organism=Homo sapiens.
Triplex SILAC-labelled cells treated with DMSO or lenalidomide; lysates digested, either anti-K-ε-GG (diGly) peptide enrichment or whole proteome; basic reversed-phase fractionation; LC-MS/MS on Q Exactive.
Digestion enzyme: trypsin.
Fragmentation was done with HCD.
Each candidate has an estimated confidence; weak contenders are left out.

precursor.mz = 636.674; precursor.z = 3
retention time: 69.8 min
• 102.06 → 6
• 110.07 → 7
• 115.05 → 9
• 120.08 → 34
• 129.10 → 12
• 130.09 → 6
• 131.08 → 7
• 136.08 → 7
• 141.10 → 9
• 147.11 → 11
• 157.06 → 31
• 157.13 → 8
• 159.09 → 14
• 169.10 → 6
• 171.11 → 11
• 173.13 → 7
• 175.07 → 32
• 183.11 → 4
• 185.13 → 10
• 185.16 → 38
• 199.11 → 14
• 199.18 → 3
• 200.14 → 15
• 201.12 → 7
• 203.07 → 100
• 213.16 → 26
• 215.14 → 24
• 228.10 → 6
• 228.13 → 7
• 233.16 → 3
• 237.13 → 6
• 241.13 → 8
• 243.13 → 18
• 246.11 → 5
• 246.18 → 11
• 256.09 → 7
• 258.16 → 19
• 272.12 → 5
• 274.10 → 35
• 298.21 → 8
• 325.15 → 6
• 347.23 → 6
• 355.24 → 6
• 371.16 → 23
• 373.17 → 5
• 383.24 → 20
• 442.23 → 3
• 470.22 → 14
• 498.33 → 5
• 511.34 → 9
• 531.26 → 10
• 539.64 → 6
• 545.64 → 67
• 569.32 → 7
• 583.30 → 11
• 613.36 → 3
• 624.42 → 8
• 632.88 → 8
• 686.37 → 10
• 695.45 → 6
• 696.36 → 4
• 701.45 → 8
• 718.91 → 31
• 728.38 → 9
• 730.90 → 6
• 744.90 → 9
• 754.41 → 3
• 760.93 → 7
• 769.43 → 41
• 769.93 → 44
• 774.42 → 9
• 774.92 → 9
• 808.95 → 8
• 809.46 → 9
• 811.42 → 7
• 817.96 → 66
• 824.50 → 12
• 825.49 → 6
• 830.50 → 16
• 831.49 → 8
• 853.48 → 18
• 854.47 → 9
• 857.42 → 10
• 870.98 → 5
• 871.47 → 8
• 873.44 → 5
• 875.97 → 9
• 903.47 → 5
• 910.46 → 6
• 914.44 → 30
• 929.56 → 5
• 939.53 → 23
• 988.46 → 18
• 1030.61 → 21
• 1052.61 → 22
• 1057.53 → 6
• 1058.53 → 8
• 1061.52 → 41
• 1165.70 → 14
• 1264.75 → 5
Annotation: y(1) at 147.11, y(2) at 246.18, y(3) at 383.24, y(4) at 511.34, y(5) at 624.42, y(6) at 695.45, y(7) at 824.50, y(8) at 939.53, y(9) at 1052.61, y(10) at 1165.70, y(11) at 1264.75, y(11)++ at 632.88, y(13)++ at 718.91, y(14)++ at 769.43, y(15)++ at 817.96, y(15)+++ at 545.64, y(16)++ at 853.48, y(16)+++ at 569.32, b(2) at 203.07, b(3) at 274.10, b(4) at 371.16, y(1)-H2O at 129.10, y(1)-NH3 at 130.09, y(15)-H2O++ at 808.95, b(3)-H2O at 256.09, a(2) at 175.07, a(3) at 246.11, internal-GDV at 272.12, internal-TGDV at 373.17, E immonium at 102.06, H immonium at 110.07, y(14)++ 13C at 769.93
Best match: SDAPTGDVLLDEALKHVK
Assignment confidence: 0.99
Alternatives: none
Formula: C83H138N22O29
Calculated monoisotopic mass: 1907.0000 Da
Explained intensity: 48%
Bonds covered: 15 of 17
Source protein: Golgi phosphoprotein 3 (GOLPH3, Q9H4A6)
Order not shown by the fragments: S1-D2, G6-D7